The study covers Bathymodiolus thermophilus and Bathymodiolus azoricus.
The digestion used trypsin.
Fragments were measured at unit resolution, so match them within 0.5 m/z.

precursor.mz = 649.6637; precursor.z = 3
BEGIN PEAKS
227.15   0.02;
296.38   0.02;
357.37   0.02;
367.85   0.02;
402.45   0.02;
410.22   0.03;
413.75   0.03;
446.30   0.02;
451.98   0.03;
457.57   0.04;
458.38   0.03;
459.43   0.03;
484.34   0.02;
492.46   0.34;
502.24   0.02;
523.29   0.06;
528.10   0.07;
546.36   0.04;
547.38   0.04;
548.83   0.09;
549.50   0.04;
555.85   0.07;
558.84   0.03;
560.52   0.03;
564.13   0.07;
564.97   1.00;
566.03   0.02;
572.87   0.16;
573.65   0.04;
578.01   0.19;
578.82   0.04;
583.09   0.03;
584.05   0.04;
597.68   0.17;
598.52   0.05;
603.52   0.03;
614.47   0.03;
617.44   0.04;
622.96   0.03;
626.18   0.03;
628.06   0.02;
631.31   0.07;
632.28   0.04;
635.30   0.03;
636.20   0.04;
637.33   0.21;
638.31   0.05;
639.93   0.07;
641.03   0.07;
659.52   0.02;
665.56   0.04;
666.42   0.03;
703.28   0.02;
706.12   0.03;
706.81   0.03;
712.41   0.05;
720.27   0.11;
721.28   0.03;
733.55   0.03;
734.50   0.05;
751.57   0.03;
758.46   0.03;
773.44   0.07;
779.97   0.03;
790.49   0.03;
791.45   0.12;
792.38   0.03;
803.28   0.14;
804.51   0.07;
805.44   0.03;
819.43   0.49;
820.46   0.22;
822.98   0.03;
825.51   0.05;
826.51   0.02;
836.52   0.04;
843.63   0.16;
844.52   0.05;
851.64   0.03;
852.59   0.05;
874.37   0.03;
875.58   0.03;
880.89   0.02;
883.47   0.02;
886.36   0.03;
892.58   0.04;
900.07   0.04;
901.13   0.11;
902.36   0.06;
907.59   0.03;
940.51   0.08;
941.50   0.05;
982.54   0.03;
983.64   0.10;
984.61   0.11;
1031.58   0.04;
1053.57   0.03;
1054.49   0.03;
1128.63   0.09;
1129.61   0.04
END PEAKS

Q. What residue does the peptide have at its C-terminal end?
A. Lysine, symbol K.

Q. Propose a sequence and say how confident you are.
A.
#1 KM(ox)VESEVPEVWDILEK [99%]

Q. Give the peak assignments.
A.
564.97	y_9²⁺
819.43	b_7
820.46	b_7 isotope
572.87	b_10²⁺
803.28	y_6
791.45	a_7
720.27	b_6
901.13	b_15²⁺ or y_15-H2O²⁺
1128.63	y_9
617.44	y_5
1031.58	y_8
1129.61	y_9 isotope
721.28	b_6 isotope
502.24	y_4